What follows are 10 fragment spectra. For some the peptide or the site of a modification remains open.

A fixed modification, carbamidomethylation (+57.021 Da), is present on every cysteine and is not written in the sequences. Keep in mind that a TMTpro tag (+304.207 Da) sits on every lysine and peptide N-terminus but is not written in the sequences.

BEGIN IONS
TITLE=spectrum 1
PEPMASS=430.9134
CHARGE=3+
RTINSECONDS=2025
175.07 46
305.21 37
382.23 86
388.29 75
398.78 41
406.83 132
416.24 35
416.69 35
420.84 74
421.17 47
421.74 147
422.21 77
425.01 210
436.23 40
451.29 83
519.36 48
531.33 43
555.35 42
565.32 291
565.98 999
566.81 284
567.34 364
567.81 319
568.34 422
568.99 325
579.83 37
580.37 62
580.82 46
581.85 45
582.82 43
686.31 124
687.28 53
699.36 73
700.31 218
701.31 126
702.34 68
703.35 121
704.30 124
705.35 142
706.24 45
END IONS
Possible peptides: no confident match

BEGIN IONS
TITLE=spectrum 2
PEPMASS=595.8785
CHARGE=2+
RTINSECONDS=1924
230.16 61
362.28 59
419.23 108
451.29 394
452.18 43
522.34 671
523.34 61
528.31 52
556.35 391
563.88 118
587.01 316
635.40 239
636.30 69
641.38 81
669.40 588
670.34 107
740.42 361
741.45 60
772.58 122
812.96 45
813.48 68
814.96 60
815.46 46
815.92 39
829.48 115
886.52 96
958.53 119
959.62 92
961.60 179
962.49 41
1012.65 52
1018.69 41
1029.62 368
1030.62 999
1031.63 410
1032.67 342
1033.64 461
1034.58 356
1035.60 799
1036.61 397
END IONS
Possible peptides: not identified

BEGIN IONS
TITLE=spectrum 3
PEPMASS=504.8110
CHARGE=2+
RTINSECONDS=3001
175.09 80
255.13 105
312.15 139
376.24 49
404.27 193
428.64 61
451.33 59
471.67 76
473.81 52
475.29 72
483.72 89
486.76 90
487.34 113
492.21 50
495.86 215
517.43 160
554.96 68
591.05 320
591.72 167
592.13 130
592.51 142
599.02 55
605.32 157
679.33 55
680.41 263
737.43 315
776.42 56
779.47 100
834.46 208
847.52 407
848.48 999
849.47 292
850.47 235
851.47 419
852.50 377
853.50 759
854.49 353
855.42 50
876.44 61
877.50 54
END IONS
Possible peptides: no reliable match

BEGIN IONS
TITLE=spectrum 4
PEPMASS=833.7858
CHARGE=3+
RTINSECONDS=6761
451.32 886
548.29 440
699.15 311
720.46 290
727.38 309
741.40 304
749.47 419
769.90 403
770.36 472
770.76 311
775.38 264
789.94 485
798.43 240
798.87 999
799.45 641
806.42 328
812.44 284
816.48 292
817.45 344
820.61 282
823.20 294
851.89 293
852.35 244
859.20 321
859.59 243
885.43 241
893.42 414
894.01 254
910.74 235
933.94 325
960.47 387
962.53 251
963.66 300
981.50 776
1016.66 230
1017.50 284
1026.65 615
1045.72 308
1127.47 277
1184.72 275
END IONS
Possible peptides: no confident match

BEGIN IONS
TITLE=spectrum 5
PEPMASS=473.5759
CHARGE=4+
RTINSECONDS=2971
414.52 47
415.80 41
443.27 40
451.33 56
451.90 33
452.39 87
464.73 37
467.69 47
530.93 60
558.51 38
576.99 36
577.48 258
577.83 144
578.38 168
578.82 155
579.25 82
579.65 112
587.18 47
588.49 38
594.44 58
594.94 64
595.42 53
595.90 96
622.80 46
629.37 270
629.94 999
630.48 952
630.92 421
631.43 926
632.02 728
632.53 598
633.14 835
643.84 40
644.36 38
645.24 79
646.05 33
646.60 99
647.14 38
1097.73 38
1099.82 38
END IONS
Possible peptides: no confident match

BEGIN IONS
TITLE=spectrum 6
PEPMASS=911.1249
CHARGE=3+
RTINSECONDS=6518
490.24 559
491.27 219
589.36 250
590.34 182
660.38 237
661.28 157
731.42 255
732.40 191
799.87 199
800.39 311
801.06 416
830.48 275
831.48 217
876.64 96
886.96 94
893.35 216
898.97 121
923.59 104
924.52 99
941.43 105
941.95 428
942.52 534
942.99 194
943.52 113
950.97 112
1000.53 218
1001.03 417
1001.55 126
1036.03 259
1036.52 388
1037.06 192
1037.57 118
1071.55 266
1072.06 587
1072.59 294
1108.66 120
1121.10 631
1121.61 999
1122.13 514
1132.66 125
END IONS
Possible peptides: no confident match

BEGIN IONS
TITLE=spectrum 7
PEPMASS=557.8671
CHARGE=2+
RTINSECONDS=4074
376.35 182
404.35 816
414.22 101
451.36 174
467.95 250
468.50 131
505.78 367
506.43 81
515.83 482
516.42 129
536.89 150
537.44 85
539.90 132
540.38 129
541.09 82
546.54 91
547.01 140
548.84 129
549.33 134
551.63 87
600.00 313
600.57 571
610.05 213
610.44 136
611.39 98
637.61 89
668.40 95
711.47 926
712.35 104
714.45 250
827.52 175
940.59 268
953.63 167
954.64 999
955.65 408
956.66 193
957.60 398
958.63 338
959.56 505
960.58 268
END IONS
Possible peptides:
  VPVNLLR - favoured
Peaks accounted for:
376.35	a1
404.35	b1
548.84	parent-H2O++
600.57	b3
711.47	y6
712.35	y6 iso1
714.45	b4
827.52	b5
940.59	b6

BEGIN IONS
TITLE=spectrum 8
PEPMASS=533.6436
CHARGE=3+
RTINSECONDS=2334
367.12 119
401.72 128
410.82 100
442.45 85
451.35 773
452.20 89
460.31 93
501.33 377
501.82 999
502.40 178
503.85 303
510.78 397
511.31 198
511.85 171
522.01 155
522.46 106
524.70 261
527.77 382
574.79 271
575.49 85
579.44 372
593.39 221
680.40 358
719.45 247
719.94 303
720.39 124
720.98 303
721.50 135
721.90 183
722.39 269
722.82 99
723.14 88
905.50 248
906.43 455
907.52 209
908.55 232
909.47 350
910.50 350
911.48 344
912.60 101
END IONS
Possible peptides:
  GHAYSVTGAK - favoured
Peaks accounted for:
401.72	b5-H2O++
410.82	b5++
451.35	y1
452.20	y1 iso1
460.31	b6++
510.78	b7++
522.46	y2
527.77	parent-H2O+++
574.79	b9++
579.44	y3
680.40	y4

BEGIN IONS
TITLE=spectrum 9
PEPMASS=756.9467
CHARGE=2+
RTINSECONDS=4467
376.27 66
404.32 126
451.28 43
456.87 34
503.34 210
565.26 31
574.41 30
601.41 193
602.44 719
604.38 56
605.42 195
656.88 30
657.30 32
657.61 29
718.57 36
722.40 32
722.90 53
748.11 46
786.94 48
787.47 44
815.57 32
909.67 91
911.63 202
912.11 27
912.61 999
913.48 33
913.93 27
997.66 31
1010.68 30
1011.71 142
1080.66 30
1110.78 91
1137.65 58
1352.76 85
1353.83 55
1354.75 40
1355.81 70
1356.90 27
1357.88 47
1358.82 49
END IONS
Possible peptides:
  AGPPASIVPLMR - uncertain
  AGPAPSIVPLMR - outside chance
Peaks accounted for for the leading candidate:
376.27	b1
748.11	parent-H2O++
815.57	y7
997.66	b8
1080.66	y10
1137.65	y11

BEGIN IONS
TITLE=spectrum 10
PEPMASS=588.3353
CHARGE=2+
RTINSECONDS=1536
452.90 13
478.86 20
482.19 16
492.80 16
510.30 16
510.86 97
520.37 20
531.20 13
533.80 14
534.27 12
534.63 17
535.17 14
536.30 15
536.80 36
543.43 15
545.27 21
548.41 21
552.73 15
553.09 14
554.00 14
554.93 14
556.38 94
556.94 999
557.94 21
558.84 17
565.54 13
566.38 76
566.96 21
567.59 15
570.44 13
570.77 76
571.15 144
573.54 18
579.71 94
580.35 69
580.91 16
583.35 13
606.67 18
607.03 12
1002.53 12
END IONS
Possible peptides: none found

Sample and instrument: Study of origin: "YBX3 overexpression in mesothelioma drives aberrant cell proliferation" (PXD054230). Source organism: Homo sapiens. The study examines changes in RNA-binding proteins in malignant pleural mesothelioma using orthogonal organic phase separation (OOPS). Interfaces (RNA-bound proteins) and inputs (total proteome) of three patient-derived mesothelioma cell lines and healthy primary control cells grown under standard conditions were TMT-multiplexed and analysed, with each deposited result covering all cell lines. Sample details: material: cultured cells; mixed conditions: mesothelioma patient-derived cell lines 7T, 8T, 13T and healthy primary control cells. Digestion was done with trypsin. Instrument and fragmentation method: Orbitrap Fusion Lumos, CID. Fragments were measured at unit resolution, so match them within 0.5 m/z.